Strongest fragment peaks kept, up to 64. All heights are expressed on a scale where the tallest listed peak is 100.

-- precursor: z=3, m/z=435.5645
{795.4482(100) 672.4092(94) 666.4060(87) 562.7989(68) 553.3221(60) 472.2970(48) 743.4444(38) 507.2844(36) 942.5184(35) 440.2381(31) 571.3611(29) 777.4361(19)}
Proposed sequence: YQAFELIH(cam)AR
Confidence in the match: 0.70
Also possible: other (0.30)
Measured neutral mass: 1303.672 Da
Fragment matches:
{795.4482(100)[y6] 672.4092(94)[unknown] 666.4060(87)[y5] 562.7989(68)[y9-NH3 2+] 553.3221(60)[y4] 472.2970(48)[unknown] 743.4444(38)[unknown] 507.2844(36)[y8 2+] 942.5184(35)[y7] 440.2381(31)[y3] 571.3611(29)[unknown] 777.4361(19)[y6-H2O]}

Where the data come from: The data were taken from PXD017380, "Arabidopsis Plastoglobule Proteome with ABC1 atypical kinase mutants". Organism(s): Arabidopsis thaliana. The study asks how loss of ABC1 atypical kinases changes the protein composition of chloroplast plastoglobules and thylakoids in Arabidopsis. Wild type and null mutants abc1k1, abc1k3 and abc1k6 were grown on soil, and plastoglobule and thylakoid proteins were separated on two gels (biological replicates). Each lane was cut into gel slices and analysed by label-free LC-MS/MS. Sample conditions: strain: Col-0; time: 2.5 weeks growth; medium: soil, 16 hour photoperiod. Proteins were subjected to digestion with trypsin. Mass spectrometer: Q Exactive.